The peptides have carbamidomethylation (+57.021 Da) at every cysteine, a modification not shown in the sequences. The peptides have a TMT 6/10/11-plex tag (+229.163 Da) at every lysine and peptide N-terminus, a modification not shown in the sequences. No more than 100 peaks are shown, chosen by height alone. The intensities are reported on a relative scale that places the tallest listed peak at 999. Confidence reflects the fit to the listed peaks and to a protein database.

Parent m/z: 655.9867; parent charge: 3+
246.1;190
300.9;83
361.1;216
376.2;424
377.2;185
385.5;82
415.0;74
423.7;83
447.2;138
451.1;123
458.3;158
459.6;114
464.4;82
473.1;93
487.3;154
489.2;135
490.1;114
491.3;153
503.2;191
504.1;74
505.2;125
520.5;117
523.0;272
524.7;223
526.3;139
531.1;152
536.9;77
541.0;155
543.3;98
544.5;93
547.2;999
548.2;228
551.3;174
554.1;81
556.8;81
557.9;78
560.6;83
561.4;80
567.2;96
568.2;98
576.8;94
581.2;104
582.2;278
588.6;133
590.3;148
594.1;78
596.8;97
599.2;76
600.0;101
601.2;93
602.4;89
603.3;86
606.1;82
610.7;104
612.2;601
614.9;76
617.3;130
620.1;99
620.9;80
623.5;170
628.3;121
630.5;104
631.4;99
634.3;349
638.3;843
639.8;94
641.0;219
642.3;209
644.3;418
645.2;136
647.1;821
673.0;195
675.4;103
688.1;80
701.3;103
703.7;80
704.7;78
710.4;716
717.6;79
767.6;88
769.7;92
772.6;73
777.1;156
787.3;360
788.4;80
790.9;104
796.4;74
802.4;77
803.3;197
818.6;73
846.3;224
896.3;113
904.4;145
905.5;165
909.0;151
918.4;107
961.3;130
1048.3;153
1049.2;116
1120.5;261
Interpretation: SGLWNMSDWIWDAR
Estimated confidence: very strong, 99%
Modifications: only the fixed ones | Chemical formula: C87[13C]4H129N22[15N]O24S | Error: -1.2 ppm | Share of listed intensity explained: 37% | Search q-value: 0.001 | Source protein: tRNA (34-2'-O)-methyltransferase regulator WDR6 (WDR6, Q9NNW5) | Protein's organism: Homo sapiens
Annotated peaks: y4+ 547.2; y10-H2O++ 638.3; y10++ 647.1; b10++ 710.4; b5+ 787.3; b8+ 1120.5; y4+ M+1 548.2; y6+ 846.3; y8++ 524.7; y3+ 361.1; y5-H2O+ 642.3; b7++ 503.2; y2+ 246.1; b3+ 487.3; y9++ 590.3; y7+ 961.3; b13++ 896.3; b6+ 918.4; b5+ M+1 788.4

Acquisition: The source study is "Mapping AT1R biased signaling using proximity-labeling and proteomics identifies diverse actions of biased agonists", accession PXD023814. The sample is from Homo sapiens. Recorded for this sample: material: cells (streptavidin-enriched proximity-labeled proteins); genotype: doxycycline-inducible AT1R-APEX overexpression; extract: biotin-streptavidin enrichment; method: TMT multiplexed labeling, Orbitrap. For digestion, trypsin was used. Note that fragmentation was by CID. Fragment m/z values are accurate only to about 0.5.